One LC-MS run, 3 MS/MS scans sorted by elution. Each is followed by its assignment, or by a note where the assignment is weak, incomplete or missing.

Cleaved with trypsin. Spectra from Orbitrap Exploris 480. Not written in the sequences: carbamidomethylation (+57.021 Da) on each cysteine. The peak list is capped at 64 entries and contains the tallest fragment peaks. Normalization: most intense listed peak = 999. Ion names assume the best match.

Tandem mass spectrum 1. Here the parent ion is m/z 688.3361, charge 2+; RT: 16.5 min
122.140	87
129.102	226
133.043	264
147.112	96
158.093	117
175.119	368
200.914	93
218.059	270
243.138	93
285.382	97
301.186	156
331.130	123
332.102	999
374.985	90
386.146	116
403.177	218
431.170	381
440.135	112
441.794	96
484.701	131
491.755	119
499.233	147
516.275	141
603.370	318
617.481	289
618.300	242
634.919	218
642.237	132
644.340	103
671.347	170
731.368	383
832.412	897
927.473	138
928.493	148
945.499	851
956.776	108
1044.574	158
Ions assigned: 175.119 (y1 +R) | 945.499 (y8) | 1044.574 (y9 +V) | 218.059 (b2 +GC) | 332.102 (b3 +N) | 431.170 (b4 +V) | 158.093 (y1-NH3) | 403.177 (a4) | 133.043 (imm(C(cam)))
Proposed sequence: GCNVTANWRAAR
Confidence: favoured

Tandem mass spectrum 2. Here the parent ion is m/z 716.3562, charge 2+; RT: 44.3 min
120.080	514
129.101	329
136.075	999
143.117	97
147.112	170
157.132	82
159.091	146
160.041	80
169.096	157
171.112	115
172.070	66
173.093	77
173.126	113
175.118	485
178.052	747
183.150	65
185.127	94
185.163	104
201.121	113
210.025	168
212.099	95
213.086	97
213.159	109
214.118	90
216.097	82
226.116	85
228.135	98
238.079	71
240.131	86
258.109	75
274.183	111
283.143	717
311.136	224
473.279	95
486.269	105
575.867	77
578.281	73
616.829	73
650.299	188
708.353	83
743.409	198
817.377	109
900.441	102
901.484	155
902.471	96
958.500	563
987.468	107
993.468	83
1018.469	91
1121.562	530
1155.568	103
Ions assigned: no ion series assigned
Proposed sequence: unidentified

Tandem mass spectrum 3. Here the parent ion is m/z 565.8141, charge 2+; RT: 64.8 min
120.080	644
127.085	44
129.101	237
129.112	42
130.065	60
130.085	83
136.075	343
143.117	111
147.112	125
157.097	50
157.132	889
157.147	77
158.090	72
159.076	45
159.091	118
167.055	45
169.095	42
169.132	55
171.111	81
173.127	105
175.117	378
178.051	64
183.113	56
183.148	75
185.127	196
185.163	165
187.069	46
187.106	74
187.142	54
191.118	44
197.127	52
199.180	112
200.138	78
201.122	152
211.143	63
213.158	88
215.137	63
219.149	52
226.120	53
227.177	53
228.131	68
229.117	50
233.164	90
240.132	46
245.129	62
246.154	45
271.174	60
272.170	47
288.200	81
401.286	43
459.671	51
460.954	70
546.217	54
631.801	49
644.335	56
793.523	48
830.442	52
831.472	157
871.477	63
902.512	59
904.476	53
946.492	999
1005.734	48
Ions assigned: no ion series assigned
Proposed sequence: unidentified